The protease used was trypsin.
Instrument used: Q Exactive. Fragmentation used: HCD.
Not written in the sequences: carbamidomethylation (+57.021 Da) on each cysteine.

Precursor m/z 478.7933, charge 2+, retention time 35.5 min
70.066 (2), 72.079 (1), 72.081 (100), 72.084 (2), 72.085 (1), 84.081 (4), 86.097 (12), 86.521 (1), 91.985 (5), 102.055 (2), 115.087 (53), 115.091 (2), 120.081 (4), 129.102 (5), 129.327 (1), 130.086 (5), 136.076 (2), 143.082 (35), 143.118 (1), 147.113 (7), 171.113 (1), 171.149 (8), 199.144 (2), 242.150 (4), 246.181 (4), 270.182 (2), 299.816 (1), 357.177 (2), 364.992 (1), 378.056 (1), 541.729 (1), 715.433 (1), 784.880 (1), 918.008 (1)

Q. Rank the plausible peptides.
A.
1) [+43.0058]-VVAEGVLVK - 0.90

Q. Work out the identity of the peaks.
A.
imm. V	72.081
imm. K-NH3	84.081
imm. L/I	86.097
imm. E	102.055
a1	115.087
y1-H2O	129.102
y1-NH3	130.086
b1	143.082
internal VA-CO	143.118
y1	147.113
internal VA	171.113
b2	242.150
y2	246.181
internal GVL	270.182
internal VAEG	357.177
y7	715.433

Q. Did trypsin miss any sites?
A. No missed cleavages.

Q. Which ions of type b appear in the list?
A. b1 and b2.

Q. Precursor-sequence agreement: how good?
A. The theoretical m/z is 478.7924, which gives an error of +1.9 ppm.

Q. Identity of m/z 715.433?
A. The signal at m/z 715.433 corresponds to y7, namely the last 7 residues (AEGVLVK), charge 1+.